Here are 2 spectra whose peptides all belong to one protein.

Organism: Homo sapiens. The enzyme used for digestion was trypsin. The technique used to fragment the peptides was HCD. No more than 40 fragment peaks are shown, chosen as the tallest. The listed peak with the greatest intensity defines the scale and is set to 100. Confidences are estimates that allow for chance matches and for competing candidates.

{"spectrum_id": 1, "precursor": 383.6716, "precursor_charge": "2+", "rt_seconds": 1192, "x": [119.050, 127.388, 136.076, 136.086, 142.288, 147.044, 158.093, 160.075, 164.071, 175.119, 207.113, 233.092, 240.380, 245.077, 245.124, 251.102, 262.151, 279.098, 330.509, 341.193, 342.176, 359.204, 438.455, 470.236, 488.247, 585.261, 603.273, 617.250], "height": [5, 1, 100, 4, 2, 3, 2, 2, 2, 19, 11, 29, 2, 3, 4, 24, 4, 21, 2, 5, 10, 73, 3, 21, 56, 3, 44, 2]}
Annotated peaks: 136.076 imm Y, 359.204 y3, 488.247 y4, 603.273 y5, 251.102 a2, 470.236 y4-H2O, 279.098 b2, 175.119 y1, 342.176 y3-NH3, 341.193 y3-H2O, 245.124 y2-NH3, 262.151 y2, 585.261 y5-H2O, 245.077 int DE, 158.093 y1-NH3
Sequences that fit: {"YDEPSR": "confident, 99%"}

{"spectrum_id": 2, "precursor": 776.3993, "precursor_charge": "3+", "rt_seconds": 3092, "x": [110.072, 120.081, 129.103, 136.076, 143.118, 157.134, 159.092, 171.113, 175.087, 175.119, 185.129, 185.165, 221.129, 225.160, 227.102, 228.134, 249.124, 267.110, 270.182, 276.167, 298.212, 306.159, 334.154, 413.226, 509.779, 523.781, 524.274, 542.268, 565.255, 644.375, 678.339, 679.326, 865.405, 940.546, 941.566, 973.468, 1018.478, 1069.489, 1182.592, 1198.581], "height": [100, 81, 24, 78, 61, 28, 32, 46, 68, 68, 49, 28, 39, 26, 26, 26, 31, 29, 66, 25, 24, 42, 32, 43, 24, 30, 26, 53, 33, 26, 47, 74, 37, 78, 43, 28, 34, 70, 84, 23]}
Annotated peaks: 110.072 imm H, 1182.592 y9, 120.081 imm F, 679.326 y5, 1069.489 y8, 175.119 y1, 270.182 b3, 143.118 a2, 542.268 y4, 171.113 b2, 413.226 y3, 306.159 int FW-CO, 865.405 y6, 334.154 int FW, 159.092 imm W, 523.781 b9^2, 267.110 int HE, 276.167 y2
Sequences that fit: {"GIVLHELM[Oxidation]HVLGFWHEHTR": "confident, 99%"}

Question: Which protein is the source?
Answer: Astacin-like metalloendopeptidase (ASTL, Q6HA08).

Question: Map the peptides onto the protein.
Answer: YDEPSR (112-117), GIVLHELMHVLGFWHEHTR (178-196).

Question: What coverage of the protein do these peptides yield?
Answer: They account for 25 of the protein's 431 residues (6%).